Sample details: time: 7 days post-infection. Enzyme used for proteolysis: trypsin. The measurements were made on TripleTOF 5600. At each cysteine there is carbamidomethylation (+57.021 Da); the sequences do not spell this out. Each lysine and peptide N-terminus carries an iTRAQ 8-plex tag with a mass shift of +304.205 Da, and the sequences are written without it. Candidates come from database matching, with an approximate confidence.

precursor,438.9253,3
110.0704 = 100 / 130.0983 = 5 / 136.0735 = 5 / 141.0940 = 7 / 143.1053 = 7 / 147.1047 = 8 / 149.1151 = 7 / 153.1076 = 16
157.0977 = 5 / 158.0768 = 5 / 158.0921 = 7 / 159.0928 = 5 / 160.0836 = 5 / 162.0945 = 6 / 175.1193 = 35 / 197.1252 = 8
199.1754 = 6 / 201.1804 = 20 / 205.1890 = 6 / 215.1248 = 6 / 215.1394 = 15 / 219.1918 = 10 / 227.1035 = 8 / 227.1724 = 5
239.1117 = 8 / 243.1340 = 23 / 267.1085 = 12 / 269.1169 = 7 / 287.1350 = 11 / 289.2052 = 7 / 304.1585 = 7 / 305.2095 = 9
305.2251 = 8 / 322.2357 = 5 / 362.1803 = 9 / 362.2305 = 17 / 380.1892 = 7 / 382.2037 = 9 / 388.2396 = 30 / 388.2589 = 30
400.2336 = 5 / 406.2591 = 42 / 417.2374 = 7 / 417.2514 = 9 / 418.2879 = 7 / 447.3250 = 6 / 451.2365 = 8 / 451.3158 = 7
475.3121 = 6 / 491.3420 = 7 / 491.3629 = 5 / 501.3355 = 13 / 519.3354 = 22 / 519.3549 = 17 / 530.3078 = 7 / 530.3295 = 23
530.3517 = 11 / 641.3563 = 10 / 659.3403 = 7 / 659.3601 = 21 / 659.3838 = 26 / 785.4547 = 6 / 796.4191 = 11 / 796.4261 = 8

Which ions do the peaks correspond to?
110.0704 → immonium H
406.2591 → b1
175.1193 → y1
659.3838 → y5
243.1340 → int(EL)
530.3295 → y4
519.3354 → b2
215.1394 → int(EL-CO)
501.3355 → b2-H2O
267.1085 → int(HE)
287.1350 → y2-NH3
641.3563 → y5-H2O
417.2514 → y3
239.1117 → int(HE-CO)
796.4261 → y6
491.3420 → a2
304.1585 → y2
158.0921 → y1-NH3
785.4547 → b4

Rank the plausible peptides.
TLHELLER - near certain

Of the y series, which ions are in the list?
y1, y2, y3, y4, y5 and y6.

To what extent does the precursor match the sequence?
Compared with the calculated m/z (438.9276), the error amounts to -5.3 ppm.

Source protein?
SAM and SH3 domain containing 3 (SASH3, A0ABI7W1P8), residues 312 to 319.

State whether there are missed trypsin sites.
Zero missed sites.